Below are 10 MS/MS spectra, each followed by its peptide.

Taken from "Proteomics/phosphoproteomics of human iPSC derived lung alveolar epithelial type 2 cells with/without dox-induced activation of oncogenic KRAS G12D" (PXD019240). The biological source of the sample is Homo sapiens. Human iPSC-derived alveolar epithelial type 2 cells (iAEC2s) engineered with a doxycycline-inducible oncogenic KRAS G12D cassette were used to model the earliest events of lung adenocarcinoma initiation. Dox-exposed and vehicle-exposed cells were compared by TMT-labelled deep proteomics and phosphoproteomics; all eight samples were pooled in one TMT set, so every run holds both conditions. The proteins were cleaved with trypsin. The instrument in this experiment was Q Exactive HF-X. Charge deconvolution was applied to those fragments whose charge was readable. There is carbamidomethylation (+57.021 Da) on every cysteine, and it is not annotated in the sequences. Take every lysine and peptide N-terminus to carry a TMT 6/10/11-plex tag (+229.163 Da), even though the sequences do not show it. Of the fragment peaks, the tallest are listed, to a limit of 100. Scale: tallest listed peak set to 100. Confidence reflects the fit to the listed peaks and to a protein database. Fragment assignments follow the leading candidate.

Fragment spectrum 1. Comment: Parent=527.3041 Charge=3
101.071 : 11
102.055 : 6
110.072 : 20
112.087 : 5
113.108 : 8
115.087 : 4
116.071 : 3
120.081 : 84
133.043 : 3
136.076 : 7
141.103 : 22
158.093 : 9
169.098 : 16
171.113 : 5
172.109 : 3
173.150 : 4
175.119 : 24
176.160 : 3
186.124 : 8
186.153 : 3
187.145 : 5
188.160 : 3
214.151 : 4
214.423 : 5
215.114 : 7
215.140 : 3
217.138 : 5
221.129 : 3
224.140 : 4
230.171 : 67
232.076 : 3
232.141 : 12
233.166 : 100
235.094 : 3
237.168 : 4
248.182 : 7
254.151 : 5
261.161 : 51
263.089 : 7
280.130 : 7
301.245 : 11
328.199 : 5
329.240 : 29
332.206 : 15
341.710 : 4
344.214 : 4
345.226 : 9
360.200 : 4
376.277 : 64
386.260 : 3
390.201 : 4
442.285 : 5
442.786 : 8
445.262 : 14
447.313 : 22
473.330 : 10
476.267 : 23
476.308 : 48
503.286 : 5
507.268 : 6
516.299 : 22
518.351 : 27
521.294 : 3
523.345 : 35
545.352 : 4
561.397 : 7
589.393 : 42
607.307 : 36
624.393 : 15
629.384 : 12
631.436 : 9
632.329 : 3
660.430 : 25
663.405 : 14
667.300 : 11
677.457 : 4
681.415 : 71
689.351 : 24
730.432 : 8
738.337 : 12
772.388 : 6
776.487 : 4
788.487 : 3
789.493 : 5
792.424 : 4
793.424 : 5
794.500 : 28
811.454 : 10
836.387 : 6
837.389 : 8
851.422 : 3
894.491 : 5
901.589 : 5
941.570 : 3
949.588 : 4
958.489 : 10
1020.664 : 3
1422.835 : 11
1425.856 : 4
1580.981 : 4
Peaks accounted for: 376.277 y1 +K | 447.313 y2 +A | 518.351 y3 +A | 631.436 y4 +L | 390.201 b1 +C | 503.286 b2 +L | 632.329 b3 +E | 689.351 b4 +G | 836.387 b5 +M[+15.9949] | 772.388 b5-CH4SO | 102.055 E immonium | 133.043 C(cam) immonium | 230.171 tag ion
Call: CLEGM[+15.9949]ILAAK 0.90
Modified residues: oxidation on M5

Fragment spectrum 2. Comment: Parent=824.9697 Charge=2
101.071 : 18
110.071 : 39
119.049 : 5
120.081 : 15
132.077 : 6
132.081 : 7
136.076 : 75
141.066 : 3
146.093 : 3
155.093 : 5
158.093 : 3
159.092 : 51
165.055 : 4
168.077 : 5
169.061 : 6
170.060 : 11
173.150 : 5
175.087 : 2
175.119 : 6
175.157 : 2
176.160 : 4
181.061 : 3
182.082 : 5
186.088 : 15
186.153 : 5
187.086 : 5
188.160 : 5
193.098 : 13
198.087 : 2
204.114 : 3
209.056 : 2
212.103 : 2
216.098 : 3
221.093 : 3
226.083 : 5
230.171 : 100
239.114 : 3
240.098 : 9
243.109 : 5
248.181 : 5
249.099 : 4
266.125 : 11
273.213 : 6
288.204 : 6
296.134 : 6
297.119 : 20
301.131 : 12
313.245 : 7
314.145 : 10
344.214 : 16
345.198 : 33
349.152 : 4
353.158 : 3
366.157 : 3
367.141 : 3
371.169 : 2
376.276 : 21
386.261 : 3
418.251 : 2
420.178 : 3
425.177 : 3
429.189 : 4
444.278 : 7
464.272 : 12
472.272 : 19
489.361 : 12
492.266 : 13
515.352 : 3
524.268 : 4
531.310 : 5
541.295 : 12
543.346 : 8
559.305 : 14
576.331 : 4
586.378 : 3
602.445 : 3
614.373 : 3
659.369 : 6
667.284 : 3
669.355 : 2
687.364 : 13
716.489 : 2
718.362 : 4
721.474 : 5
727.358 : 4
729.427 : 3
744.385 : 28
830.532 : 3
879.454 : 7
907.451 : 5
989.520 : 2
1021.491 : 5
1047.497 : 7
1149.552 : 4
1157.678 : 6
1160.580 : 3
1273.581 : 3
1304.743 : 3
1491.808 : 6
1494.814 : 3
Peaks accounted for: 376.276 y1 +K | 489.361 y2 +L | 602.445 y3 +I | 716.489 y4 +N | 830.532 y5 +N | 1157.678 y8 +PET | 1304.743 y9 +F | 345.198 b1 +D | 492.266 b2 +F | 718.362 b4 +PE | 1047.497 b7 +TNN | 1160.580 b8 +I | 464.272 a2 | 120.081 F immonium | 230.171 tag ion
Call: DFPETNNILK 0.99
Modified residues: only the fixed ones

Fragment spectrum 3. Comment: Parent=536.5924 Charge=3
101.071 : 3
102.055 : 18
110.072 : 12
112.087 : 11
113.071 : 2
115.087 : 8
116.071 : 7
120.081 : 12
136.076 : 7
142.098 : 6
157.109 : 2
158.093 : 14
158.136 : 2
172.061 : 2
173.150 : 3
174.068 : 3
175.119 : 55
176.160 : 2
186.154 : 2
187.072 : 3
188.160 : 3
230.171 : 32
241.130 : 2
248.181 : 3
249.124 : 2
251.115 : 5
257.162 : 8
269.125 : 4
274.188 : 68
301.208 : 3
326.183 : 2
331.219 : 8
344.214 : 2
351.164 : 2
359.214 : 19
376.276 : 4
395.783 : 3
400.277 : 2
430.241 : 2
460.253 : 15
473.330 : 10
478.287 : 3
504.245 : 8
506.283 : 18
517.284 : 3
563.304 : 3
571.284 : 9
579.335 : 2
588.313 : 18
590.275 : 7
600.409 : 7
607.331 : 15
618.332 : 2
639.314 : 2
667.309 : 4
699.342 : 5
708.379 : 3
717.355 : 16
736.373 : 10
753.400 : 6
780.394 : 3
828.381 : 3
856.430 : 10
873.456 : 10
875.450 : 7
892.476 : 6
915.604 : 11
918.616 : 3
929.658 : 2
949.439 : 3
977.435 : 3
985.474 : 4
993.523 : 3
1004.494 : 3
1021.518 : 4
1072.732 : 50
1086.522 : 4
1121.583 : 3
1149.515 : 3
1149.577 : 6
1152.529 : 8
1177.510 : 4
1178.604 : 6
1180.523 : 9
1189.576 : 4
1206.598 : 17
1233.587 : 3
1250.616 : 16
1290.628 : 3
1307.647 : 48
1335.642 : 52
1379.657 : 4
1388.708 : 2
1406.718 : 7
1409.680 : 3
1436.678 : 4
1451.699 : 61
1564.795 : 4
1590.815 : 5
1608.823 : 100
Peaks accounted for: 175.119 y1 +R | 430.241 y4 +SPA | 590.275 y5 +C | 828.381 y7 +TH | 344.214 b1 +N | 504.245 b2 +C | 667.309 b3 +Y | 780.394 b4 +L | 157.109 y1-H2O | 158.093 y1-NH3 | 326.183 y3-NH3 | 1086.522 y9-H2O | 639.314 a3 | 110.072 H immonium | 112.087 R-NH3 immonium | 136.076 Y immonium | 230.171 tag ion
Call: NCYLTHCSPAR 0.90
Modified residues: only the fixed ones

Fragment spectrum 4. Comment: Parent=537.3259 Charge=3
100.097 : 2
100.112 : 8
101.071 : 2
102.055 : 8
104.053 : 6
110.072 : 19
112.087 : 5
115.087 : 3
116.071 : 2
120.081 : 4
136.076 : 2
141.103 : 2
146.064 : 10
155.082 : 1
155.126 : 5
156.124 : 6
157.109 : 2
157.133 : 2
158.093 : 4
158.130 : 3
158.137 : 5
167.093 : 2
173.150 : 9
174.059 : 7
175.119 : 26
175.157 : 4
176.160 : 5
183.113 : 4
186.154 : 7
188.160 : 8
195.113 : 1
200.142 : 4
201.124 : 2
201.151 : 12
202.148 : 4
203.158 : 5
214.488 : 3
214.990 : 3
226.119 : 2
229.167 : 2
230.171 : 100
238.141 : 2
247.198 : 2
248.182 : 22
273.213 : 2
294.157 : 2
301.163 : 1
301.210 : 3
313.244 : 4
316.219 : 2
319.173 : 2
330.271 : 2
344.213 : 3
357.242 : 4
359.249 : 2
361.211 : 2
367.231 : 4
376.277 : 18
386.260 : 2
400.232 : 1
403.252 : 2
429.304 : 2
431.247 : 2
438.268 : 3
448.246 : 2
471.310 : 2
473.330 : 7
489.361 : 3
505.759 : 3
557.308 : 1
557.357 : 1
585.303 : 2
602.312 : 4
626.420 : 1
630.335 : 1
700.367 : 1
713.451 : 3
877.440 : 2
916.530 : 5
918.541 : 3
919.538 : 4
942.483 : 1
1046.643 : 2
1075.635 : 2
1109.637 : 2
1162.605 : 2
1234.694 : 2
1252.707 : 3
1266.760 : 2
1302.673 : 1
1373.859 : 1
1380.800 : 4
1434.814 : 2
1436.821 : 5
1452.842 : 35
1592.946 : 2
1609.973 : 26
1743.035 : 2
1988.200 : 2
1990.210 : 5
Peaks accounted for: 376.277 y1 +K | 1266.760 y7 | 344.213 b1 +N | 431.247 b2 +S | 602.312 b4 +GN | 877.440 b6 +FQ | 1234.694 b7 +K | 359.249 y1-NH3 | 316.219 a1 | 403.252 a2 | 1609.973 precursor | 101.071 Q immonium | 120.081 F immonium | 230.171 tag ion
Call: NSGNFQKK 0.90
Modified residues: only the fixed ones

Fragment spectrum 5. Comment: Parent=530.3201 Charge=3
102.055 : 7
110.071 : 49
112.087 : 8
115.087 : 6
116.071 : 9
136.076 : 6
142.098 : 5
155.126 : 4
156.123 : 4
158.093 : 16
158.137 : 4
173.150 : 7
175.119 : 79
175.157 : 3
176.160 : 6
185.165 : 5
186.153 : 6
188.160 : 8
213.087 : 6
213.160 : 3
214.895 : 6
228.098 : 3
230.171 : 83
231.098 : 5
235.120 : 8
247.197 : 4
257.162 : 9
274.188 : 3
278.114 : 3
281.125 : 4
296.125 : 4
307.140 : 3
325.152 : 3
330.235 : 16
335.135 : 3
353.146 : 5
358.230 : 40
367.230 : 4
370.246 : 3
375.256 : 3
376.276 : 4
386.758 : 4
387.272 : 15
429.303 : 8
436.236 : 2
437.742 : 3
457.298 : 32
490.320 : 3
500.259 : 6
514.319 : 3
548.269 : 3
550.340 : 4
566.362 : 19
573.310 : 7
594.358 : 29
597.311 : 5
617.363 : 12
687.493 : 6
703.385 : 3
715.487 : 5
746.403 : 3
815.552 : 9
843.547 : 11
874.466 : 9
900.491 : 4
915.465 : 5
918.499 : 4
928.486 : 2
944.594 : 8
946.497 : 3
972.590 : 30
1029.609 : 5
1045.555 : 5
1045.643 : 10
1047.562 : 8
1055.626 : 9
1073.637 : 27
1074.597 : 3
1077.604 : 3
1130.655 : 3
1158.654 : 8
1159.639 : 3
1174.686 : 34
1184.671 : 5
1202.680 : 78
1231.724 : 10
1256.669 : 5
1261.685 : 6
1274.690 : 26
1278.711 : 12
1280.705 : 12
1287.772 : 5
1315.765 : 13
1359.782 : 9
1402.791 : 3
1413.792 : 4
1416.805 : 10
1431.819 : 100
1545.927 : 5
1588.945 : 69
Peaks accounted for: 175.119 y1 +R | 274.188 y2 +V | 387.272 y3 +L | 617.363 y5 +TE | 746.403 y6 +E | 874.466 y8 +GA | 1231.724 y9 +K | 358.230 b1 +Q | 715.487 b2 +K | 386.758 b3++ +G | 843.547 b4 +A | 972.590 b5 +E | 1073.637 b6 +T | 1202.680 b7 +E | 1315.765 b8 +L | 158.093 y1-NH3 | 257.162 y2-NH3 | 370.246 y3-NH3 | 1055.626 b6-H2O | 1184.671 b7-H2O | 330.235 a1 | 687.493 a2 | 815.552 a4 | 944.594 a5 | 1045.643 a6 | 1174.686 a7 | 1287.772 a8 | 1588.945 precursor | 102.055 E immonium | 112.087 R-NH3 immonium | 230.171 tag ion
Call: QKGAETELVR 0.99
Modified residues: only the fixed ones

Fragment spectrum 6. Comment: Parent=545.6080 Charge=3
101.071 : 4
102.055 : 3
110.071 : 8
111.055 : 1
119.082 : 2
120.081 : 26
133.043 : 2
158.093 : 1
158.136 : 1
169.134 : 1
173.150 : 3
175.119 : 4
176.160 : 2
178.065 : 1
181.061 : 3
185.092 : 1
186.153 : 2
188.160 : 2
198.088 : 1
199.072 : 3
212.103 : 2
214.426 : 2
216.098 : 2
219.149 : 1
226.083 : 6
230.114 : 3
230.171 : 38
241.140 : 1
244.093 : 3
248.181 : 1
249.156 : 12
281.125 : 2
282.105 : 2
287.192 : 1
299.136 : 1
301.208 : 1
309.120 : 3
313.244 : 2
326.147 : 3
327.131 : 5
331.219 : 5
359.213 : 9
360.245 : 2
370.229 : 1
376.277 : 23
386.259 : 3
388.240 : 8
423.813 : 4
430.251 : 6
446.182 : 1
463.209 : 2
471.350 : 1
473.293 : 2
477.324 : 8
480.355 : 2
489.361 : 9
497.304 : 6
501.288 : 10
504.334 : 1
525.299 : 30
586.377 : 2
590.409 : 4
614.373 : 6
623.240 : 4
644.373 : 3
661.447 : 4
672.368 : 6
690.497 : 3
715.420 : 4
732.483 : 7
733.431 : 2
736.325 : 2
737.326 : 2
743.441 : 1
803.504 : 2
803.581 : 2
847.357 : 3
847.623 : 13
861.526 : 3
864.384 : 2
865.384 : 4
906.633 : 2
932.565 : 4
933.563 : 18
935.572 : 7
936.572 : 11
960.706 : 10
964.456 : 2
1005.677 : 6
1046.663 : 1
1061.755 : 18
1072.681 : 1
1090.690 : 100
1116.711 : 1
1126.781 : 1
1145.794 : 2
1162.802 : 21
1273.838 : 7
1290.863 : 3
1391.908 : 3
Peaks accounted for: 175.119 y1 +R | 463.209 y3 +CQ | 623.240 y4 +C | 736.325 y5 +L | 864.384 y6 +Q | 287.192 b1 +G | 388.240 b2 +T | 525.299 b3 +H | 672.368 b4 +F | 158.093 y1-NH3 | 446.182 y3-NH3 | 847.357 y6-NH3 | 370.229 b2-H2O | 360.245 a2 | 497.304 a3 | 644.373 a4 | 101.071 Q immonium | 110.071 H immonium | 120.081 F immonium | 133.043 C(cam) immonium | 230.171 tag ion
Call: GTHFVQLCCQR 0.99
Modified residues: only the fixed ones

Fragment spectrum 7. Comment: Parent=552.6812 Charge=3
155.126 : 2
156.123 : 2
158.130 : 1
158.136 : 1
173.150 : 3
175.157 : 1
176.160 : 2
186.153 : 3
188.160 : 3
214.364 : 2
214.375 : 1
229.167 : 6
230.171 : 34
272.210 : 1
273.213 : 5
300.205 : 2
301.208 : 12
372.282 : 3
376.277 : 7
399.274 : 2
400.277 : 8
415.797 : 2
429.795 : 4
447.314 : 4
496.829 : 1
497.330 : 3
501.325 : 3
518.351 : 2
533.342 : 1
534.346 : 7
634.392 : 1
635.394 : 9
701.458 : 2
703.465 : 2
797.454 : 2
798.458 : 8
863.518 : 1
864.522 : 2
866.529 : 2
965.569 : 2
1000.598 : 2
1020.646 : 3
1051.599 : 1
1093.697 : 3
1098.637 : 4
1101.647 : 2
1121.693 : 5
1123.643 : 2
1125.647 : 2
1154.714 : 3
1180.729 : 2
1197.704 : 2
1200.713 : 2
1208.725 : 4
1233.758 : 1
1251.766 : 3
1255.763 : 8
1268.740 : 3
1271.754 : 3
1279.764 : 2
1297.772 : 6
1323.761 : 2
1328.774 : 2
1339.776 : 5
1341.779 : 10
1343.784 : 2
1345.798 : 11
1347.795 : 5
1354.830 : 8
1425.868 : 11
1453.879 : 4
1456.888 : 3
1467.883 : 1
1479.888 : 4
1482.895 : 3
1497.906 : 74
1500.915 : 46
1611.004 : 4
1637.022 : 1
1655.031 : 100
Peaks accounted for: 376.277 y1 +K | 447.314 y2 +A | 534.346 y3 +S | 635.394 y4 +T | 798.458 y5 +Y | 301.208 b1 +A | 400.277 b2 +V | 501.325 b3 +T | 429.795 b4++ +K | 273.213 a1 | 372.282 a2 | 230.171 tag ion
Call: AVTKYTSAK 0.90
Modified residues: only the fixed ones

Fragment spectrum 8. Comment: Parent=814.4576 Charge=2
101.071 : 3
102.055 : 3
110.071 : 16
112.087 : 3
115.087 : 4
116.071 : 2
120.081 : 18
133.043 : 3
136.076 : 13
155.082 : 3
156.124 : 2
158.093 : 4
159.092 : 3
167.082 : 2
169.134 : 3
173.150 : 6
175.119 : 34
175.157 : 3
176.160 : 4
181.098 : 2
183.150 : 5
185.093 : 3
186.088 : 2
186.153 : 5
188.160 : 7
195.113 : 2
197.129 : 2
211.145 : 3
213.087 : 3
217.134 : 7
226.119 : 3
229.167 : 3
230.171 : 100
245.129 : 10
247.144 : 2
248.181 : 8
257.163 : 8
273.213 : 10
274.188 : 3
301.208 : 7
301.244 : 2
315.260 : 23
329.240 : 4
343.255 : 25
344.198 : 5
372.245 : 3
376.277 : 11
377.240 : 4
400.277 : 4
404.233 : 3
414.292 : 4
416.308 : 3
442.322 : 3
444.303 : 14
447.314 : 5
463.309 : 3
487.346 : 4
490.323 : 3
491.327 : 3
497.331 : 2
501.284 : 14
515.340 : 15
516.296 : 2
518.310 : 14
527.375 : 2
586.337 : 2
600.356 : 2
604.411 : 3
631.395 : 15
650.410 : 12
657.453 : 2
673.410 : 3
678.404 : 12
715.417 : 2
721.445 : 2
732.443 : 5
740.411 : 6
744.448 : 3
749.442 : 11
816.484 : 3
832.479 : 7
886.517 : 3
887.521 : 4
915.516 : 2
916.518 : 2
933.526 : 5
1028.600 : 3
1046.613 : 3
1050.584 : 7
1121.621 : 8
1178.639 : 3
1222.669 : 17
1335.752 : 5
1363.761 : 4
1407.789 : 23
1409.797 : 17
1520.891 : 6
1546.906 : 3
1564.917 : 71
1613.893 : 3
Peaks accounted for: 175.119 y1 +R | 274.188 y2 +V | 518.310 y4 +PF | 631.395 y5 +I | 732.443 y6 +T | 343.255 b1 +L | 444.303 b2 +T | 515.340 b3 +A | 678.404 b4 +Y | 749.442 b5 +A | 158.093 y1-NH3 | 257.163 y2-NH3 | 404.233 y3-NH3 | 501.284 y4-NH3 | 715.417 y6-NH3 | 886.517 y8-CH4SO | 497.331 b3-H2O | 832.479 b6-CH4SO | 933.526 b7-CH4SO | 1046.613 b8-CH4SO | 315.260 a1 | 416.308 a2 | 487.346 a3 | 650.410 a4 | 721.445 a5 | 344.198 int. PFV | 112.087 R-NH3 immonium | 120.081 F immonium | 136.076 Y immonium | 230.171 tag ion
Call: LTAYAM[+15.9949]TIPFVR 0.99
Modified residues: oxidation on M6

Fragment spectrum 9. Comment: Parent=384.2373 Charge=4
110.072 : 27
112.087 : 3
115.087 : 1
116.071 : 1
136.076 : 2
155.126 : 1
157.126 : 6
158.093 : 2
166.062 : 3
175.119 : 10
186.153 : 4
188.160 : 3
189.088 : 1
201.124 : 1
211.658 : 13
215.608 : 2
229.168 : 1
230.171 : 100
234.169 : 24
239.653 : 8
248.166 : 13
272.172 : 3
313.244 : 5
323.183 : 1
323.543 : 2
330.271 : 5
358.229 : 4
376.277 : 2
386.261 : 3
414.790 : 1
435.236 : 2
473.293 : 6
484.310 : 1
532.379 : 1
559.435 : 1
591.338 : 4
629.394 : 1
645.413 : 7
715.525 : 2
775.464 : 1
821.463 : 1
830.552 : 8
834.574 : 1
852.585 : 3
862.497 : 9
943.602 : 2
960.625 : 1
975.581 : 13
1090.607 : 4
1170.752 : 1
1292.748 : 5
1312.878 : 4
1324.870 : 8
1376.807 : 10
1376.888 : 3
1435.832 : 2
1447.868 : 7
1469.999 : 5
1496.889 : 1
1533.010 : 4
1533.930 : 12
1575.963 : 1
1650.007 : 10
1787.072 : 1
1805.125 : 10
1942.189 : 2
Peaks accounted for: 175.119 y1 +R | 272.172 y2 +P | 435.236 y3 +Y | 591.338 y4 +R | 358.229 b1 +Q | 414.790 b3++ +LK | 943.602 b4 +D | 158.093 y1-NH3 | 1533.930 precursor | 112.087 R-NH3 immonium | 136.076 Y immonium | 230.171 tag ion
Call: QLKDRYPR 0.90
Modified residues: only the fixed ones

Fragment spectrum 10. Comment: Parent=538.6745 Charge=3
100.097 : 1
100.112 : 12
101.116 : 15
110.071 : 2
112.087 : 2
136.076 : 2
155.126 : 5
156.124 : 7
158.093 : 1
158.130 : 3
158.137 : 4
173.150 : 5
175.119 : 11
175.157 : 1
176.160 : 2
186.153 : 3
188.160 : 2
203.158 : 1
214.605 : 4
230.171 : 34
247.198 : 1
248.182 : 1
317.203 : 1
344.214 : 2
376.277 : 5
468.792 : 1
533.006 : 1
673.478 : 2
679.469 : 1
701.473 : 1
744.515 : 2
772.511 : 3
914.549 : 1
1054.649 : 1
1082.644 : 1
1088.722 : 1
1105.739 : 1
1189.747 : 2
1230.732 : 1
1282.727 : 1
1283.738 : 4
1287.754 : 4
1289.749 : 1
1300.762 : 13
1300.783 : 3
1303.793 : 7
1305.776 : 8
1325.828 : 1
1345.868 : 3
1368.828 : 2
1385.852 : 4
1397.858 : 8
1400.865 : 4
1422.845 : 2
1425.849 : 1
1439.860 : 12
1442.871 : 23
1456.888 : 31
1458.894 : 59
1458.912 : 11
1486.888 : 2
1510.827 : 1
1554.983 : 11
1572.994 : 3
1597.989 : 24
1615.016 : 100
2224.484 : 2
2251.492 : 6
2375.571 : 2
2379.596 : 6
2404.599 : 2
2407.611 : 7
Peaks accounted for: 175.119 y1 +R | 344.214 b1 +N | 701.473 b2 +K | 772.511 b3 +A | 1082.644 b5 +YF | 158.093 y1-NH3 | 673.478 a2 | 744.515 a3 | 1054.649 a5 | 112.087 R-NH3 immonium | 136.076 Y immonium | 230.171 tag ion
Call: NKAYFKR 0.90
Modified residues: only the fixed ones